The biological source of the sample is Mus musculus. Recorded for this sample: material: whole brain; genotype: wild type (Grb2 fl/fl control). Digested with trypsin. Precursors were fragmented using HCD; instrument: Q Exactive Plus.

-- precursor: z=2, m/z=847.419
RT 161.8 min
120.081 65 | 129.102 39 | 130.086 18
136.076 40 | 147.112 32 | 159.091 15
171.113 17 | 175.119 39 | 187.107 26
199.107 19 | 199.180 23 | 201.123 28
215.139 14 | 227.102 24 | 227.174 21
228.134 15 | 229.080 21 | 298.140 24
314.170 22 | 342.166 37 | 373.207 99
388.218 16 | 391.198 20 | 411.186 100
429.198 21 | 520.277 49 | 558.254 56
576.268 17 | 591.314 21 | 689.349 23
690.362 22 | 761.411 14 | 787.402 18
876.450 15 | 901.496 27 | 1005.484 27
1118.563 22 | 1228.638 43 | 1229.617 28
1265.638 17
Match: [+42.0106]-ADLSFIEDAVAFPEK
Probability: 99%
Alternative assignments: none
Calculated monoisotopic mass: 1692.8247 Da
Protein: Carbonic anhydrase-related protein (Ca8, P28651)
Neutral mass: 1692.823 Da
Residues whose order the peaks leave open: A1-D2, A9-V10, P13-E14
What each peak is:
120.081 65 "Imm-F" | 129.102 39 "y1-18" | 130.086 18 "y1-17"
136.076 40 "?" | 147.112 32 "y1" | 159.091 15 "?"
171.113 17 "int(AV)" | 175.119 39 "?" | 187.107 26 "?"
199.107 19 "int(PE-28)" | 199.180 23 "?" | 201.123 28 "int(LS)"
215.139 14 "?" | 227.102 24 "int(PE)" | 227.174 21 "?"
228.134 15 "?" | 229.080 21 "b2" | 298.140 24 "?"
314.170 22 "a3" | 342.166 37 "b3" | 373.207 99 "y3"
388.218 16 "?" | 391.198 20 "?" | 411.186 100 "b4-18"
429.198 21 "b4" | 520.277 49 "y4" | 558.254 56 "b5-18"
576.268 17 "b5" | 591.314 21 "y5" | 689.349 23 "b6"
690.362 22 "?" | 761.411 14 "y7" | 787.402 18 "?"
876.450 15 "y8" | 901.496 27 "?" | 1005.484 27 "y9"
1118.563 22 "y10" | 1228.638 43 "?" | 1229.617 28 "?"
1265.638 17 "y11"